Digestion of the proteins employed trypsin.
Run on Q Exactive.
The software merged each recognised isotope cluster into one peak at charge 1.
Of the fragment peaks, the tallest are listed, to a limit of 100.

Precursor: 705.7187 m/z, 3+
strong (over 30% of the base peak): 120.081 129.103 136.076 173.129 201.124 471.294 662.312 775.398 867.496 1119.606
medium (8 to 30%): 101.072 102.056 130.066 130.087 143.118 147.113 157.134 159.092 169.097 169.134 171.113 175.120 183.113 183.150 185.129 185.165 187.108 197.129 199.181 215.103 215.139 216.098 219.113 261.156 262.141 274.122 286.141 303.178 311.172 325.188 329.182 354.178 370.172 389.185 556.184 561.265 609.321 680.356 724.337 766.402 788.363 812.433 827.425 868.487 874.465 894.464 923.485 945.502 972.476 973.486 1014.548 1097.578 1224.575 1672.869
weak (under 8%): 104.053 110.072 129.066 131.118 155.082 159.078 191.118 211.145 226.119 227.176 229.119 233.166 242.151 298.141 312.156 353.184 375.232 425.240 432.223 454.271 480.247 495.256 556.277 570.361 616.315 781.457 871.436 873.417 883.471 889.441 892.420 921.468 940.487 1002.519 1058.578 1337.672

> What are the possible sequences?
FASITPSANLVFPAEVPLNK
Match probability: 99%

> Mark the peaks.
immonium E at 102.056, immonium F at 120.081, y(1)-H2O at 129.103, y(1)-NH3 at 130.087, y(1) at 147.113, a(2) at 191.118, b(2) at 219.113, y(2) at 261.156, TPS internal at 286.141, PAE internal at 298.141, PLN internal at 325.188, PSAN internal at 370.172, y(8)-H2O 2+ at 425.240, y(4)-NH3 at 454.271, y(4) at 471.294, y(5) at 570.361, b(8) at 775.398, y(8) at 867.496, b(9)-H2O at 871.436, b(9) at 889.441, b(10) at 1002.519, y(9) at 1014.548

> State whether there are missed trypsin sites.
No missed cleavages.

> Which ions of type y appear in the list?
y1, y2, y4, y5, y8 and y9.

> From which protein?
Uncharacterized protein (Tb04.5E12.280, Q580E3), residues 314 to 333.

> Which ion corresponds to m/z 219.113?
The peak at m/z 219.113 comes from b(2), that is, the first 2 residues (FA), charge 1+.